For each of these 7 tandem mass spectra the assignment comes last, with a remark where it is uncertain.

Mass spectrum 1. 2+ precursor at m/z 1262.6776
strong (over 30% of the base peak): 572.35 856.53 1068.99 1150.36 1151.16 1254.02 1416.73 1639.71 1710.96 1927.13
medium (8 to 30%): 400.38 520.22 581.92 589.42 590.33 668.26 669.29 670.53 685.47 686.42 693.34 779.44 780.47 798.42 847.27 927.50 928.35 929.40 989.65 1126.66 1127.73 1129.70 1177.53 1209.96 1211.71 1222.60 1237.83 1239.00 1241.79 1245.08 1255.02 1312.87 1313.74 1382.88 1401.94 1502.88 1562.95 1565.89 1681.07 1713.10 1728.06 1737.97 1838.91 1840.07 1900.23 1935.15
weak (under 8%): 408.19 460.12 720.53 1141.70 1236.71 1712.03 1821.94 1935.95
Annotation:
400.38 → y4
572.35 → y6
685.47 → y7
798.42 → y8
927.50 → y9
1127.73 → y11
1312.87 → y13
1710.96 → y17
1838.91 → y18
1068.99 → y21²⁺
1150.36 → y22²⁺
686.42 → b6
780.47 → y8-H2O
669.29 → b6-NH3
1254.02 → prec-H2O²⁺
928.35 → y9 M+1
1712.03 → y17 M+1
Shortlist:
#1 QPYPLSQPLTSGQTVEIITAPGAR - 90%
Elemental formula: C112H182N30O36; Calculated monoisotopic mass: 2523.3333 Da

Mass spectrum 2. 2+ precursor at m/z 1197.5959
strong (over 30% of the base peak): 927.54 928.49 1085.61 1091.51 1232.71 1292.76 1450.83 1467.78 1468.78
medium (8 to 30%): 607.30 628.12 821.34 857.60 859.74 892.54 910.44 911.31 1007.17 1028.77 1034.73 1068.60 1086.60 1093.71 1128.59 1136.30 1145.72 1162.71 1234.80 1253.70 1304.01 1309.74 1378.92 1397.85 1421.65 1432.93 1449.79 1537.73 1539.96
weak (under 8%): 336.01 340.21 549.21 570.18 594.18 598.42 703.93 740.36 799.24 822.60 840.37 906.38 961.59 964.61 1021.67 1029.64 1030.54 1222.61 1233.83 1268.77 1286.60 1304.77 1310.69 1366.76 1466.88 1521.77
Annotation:
927.54 → y9
1028.77 → y10
1085.61 → y11
1232.71 → y12
1466.88 → y14
1537.73 → y15
857.60 → b9
1091.51 → b11
1162.71 → b12
1309.74 → b13
1366.76 → b14
1467.78 → b15
1068.60 → y11-NH3
1286.60 → y13-NH3
840.37 → b9-NH3
1145.72 → b12-NH3
1292.76 → b13-NH3
1450.83 → b15-NH3
910.44 → b10-H2O or y9-NH3
1449.79 → b15-H2O or y14-NH3
1029.64 → y10 M+1
1086.60 → y11 M+1
1233.83 → y12 M+1
1310.69 → b13 M+1
1468.78 → b15 M+1
Shortlist:
#1 AGNVVTSDIAYAFGTPPSDAEAIK - 90%
Elemental formula: C106H164N26O37; Calculated monoisotopic mass: 2393.1751 Da

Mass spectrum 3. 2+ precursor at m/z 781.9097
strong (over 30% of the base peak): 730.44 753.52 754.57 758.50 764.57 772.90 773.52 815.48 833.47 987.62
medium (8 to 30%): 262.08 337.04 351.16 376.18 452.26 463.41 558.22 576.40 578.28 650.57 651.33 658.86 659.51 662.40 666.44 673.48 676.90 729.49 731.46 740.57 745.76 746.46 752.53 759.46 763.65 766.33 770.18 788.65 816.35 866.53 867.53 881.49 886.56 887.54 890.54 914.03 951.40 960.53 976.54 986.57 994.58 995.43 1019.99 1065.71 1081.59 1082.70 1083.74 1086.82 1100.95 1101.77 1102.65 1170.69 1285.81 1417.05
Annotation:
262.08 → y2
376.18 → y3
463.41 → y4
673.48 → y6
730.44 → y7
886.56 → y9
987.62 → y10
833.47 → b8
890.54 → b9
758.50 → b7-H2O
815.48 → b8-H2O
576.40 → y5 or b5
772.90 → prec-H2O²⁺
731.46 → y7 M+1
759.46 → b7-H2O M+1
887.54 → y9 M+1
Shortlist:
#1 VFTEVTVGGPLSNN(deam)K - 65%
#2 VFTEVTVGGPLSN(deam)NK - 5%

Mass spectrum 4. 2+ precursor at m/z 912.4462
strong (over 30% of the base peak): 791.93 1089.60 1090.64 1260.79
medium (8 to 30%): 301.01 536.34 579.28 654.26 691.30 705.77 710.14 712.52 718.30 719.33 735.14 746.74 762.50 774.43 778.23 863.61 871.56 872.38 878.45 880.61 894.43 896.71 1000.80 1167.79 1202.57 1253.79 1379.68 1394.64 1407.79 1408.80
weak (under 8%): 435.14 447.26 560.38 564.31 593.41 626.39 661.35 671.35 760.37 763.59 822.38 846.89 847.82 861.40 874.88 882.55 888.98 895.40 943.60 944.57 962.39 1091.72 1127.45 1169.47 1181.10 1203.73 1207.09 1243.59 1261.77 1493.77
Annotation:
560.38 → y6
661.35 → y7
762.50 → y8
863.61 → y9
1089.60 → y11
1260.79 → y13
1407.79 → y14
778.23 → y15²⁺
564.31 → b5
1493.77 → b15
1243.59 → y13-NH3
718.30 → b7-NH3
943.60 → b9-H2O
536.34 → a5
593.41 → a6
763.59 → y8 M+1
1090.64 → y11 M+1
1261.77 → y13 M+1
Shortlist:
#1 IGVM(ox)FGNPETTTGGN(deam)ALK - 90%
Elemental formula: C78H126N20O28S; Calculated monoisotopic mass: 1822.8771 Da

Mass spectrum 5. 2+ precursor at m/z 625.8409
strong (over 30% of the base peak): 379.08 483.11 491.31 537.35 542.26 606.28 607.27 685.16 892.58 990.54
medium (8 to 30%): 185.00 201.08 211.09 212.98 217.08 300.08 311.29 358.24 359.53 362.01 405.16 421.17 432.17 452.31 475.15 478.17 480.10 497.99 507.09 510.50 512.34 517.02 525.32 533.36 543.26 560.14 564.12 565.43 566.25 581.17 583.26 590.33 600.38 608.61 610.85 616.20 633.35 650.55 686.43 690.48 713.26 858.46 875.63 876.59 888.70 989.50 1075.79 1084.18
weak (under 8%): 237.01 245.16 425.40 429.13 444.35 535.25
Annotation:
537.35 → y4
650.55 → y5
892.58 → y7
245.16 → b2
358.24 → b3
600.38 → b5
989.50 → b8
633.35 → y5-NH3
858.46 → b7-H2O
217.08 → a2
Shortlist:
#1 DEILELYLNK with an M+1 precursor - 99%
Elemental formula: C57H92N12O19; Calculated monoisotopic mass: 1248.6602 Da

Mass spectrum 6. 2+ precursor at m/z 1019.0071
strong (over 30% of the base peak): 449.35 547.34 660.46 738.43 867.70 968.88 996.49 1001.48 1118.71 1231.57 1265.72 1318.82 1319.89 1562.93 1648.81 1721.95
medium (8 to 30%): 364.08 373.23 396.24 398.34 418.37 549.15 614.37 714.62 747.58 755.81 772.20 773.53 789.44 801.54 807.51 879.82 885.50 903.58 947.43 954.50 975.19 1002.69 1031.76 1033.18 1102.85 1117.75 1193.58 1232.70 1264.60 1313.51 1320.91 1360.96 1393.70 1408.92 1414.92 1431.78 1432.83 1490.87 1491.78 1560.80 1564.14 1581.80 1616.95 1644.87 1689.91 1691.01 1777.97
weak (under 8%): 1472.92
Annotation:
418.37 → y4
547.34 → y5
660.46 → y6
773.53 → y7
1117.75 → y10
1231.57 → y11
1318.82 → y12
1431.78 → y13
1560.80 → y14
1689.91 → y15
1264.60 → b11
1490.87 → b13
1777.97 → b16
885.50 → y8-NH3
903.58 → b8-NH3
1472.92 → b13-H2O
449.35 → a4
1232.70 → y11 M+1
1491.78 → b13 M+1
1691.01 → y15 M+1
Shortlist:
#1 PSYEELSNSQELLETGIK - 99%
Elemental formula: C88H141N21O34; Calculated monoisotopic mass: 2035.9950 Da

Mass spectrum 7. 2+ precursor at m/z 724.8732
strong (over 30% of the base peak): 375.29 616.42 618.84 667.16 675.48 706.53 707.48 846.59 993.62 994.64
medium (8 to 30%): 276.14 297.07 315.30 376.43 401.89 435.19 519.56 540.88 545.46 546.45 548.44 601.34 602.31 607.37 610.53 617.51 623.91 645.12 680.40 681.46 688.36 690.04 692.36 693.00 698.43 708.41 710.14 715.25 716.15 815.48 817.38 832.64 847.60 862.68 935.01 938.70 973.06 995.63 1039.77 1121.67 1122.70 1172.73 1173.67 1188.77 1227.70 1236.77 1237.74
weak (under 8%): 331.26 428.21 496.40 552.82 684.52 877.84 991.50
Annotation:
276.14 → y2
375.29 → y3
545.46 → y5
616.42 → y6
846.59 → y8
993.62 → y9
1121.67 → y10
1236.77 → y11
618.84 → y11²⁺
675.48 → y12²⁺
1173.67 → b11
815.48 → b7-H2O
428.21 → a4
716.15 → prec-H2O²⁺
546.45 → y5 M+1
847.60 → y8 M+1
1237.74 → y11 M+1
Shortlist:
#1 VLN(deam)QFDDAGIVTR - 60%
#2 VLNQ(deam)FDDAGIVTR - 30%

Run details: Protease for the digest: trypsin. Fragmentation method: CID. Expect fragment mass errors of up to 0.5 m/z.